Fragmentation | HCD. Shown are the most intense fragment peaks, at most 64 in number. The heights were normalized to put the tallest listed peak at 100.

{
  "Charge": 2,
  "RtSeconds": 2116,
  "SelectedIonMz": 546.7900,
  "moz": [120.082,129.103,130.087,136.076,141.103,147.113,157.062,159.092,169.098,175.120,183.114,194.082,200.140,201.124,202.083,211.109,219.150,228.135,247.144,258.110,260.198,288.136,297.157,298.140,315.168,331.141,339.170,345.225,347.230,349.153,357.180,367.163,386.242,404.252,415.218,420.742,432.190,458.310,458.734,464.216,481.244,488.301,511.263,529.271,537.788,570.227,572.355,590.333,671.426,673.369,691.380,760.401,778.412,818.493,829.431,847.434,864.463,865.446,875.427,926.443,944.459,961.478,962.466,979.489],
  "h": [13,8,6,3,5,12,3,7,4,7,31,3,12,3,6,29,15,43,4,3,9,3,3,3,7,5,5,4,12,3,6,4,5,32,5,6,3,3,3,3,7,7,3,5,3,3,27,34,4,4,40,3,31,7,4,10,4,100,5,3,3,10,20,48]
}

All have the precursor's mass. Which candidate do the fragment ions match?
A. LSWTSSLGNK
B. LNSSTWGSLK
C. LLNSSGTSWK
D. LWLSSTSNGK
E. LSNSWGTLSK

B, namely LNSSTWGSLK.

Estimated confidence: near certain
Labelled peaks: y_8+ = 865.446, y_9+ = 979.489, b_2+ = 228.135, y_6+ = 691.380, y_5+ = 590.333, y_4+ = 404.252, y_7+ = 778.412, internal SL-H2O = 183.114, b_2-NH3+ = 211.109, y_9-NH3+ = 962.466, y_3+ = 347.230, y_1+ = 147.113, a_2+ = 200.140, y_9-H2O+ = 961.478, y_8-H2O+ = 847.434, y_2+ = 260.198, y_1-H2O+ = 129.103, immonium W = 159.092, b_3+ = 315.168, y_9-H2O++ = 481.244, y_1-NH3+ = 130.087, internal NS = 202.083, y_4-H2O+ = 386.242, internal WGS = 331.141, y_6-H2O+ = 673.369, internal TW = 288.136, b_3-NH3+ = 298.140, b_3-H2O+ = 297.157, internal SL = 201.124, y_7-H2O+ = 760.401, internal STWG = 432.190, precursor-H2O++ = 537.788